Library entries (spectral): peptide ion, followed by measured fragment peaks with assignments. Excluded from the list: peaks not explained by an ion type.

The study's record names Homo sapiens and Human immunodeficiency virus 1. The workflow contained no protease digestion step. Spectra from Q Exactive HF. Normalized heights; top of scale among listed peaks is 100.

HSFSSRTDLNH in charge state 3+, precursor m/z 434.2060
110.071  100 "immonium H"; 120.081  6 "immonium F"
156.077  27 "y1"; 197.103  2 "a2"
225.098  9 "b2"; 253.093  2 "y2-NH3"
270.120  1 "y2"; 366.177  2 "y3-NH3"
573.270  4 "b10++"; 900.396  2 "b8-H2O"
918.406  6 "b8"; 1031.488  3 "b9"
1059.482  2 "y9-NH3"; 1076.510  3 "y9"
1127.521  8 "b10-H2O"; 1146.516  9 "y10-NH3"
1163.542  8 "y10"; 1300.599  16 "p"
Estimated probability: 0.99